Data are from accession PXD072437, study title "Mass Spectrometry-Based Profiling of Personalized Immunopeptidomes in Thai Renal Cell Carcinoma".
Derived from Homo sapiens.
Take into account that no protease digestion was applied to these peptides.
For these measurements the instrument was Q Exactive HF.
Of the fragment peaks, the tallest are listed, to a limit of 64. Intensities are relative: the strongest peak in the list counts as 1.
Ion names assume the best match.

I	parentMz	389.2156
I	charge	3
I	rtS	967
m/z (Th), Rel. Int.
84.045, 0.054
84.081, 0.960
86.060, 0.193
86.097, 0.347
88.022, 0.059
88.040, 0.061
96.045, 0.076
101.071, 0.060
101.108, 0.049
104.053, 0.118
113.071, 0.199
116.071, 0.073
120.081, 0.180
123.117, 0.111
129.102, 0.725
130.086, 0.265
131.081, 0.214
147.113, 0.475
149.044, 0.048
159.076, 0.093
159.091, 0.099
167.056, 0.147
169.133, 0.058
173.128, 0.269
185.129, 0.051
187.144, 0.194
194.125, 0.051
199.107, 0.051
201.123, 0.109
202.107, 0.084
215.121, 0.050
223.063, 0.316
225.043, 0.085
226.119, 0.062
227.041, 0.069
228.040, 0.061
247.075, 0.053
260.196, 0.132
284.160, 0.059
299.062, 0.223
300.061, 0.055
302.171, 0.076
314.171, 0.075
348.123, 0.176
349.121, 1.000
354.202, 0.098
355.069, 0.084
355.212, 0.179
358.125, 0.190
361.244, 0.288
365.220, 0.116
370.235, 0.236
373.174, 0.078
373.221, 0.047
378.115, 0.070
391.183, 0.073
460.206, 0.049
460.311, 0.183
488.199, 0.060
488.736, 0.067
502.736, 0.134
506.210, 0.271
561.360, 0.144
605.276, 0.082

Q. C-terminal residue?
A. Lysine [K].

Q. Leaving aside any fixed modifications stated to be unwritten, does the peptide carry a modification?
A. None.

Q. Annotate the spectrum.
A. 147.113 (y1 +K) | 260.196 (y2 +I) | 361.244 (y3 +T) | 460.311 (y4 +V) | 561.360 (y5 +T) | 391.183 (b3 +KMM) | 506.210 (b4 +D) | 605.276 (b5 +V) | 129.102 (y1-18) | 130.086 (y1-17) | 373.174 (b3-18) | 488.199 (b4-18) | 101.108 (a1) | 284.160 (internal TVT-18) | 302.171 (internal TVT) | 378.115 (internal MMD) | 84.081 (immonium K-17) | 86.097 (immonium L/I) | 88.040 (immonium D) | 104.053 (immonium M)

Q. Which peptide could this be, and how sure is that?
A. KMMDVTVTIK (prob. 99%)

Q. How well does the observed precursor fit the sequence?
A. The calculated m/z is 389.2155, so the error is +0.3 ppm.